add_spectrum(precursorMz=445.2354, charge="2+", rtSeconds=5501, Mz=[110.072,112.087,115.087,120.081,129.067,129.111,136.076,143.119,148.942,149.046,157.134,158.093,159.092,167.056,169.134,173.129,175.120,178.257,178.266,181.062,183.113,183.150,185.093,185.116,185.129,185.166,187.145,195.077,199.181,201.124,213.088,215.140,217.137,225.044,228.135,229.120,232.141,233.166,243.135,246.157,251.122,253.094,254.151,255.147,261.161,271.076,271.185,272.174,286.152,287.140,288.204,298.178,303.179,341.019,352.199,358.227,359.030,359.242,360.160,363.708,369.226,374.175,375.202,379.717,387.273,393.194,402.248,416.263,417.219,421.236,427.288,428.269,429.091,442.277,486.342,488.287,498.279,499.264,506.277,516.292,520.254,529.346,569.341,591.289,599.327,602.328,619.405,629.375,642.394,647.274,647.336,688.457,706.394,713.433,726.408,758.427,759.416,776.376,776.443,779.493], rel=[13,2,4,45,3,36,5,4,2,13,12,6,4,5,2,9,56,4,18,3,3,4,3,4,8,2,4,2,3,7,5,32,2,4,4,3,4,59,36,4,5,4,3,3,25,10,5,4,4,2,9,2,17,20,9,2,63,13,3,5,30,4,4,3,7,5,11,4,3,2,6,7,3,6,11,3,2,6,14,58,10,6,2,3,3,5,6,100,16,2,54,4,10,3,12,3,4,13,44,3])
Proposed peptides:
- LEMFPPR, 0.99
Chemical formula: C41H64N10O10S
Monoisotopic mass: 888.4528 Da
Mass error: +3.9 ppm
Explained intensity: 31%
Backbone bonds with an ion: 6 of 6
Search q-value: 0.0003
From protein: Plasmid partitioning protein RepAb (repAb, Q2K288)
Location: 34-40
Order not fixed by the main ion series: none
Peak identities:
- 516.292: y4
- 175.120: y1
- 647.336: y5
- 120.081: F immonium
- 243.135: b2
- 215.140: a2
- 369.226: y3
- 776.376: y6
- 352.199: y3-NH3
- 499.264: y4-NH3
- 158.093: y1-NH3
- 374.175: b3
- 272.174: y2
- 255.147: y2-NH3
- 112.087: R-NH3 immonium

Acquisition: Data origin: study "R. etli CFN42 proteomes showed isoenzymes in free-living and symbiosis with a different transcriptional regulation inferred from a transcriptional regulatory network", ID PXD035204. This sample is of Rhizobium etli CFN 42 origin. Conditions of this sample: strain: CFN42; material: bacteroids from root nodules; setting: symbiosis with Phaseolus vulgaris; time: 18 days post-inoculation. The digesting enzyme was trypsin. Recorded with HCD fragmentation (instrument: LTQ).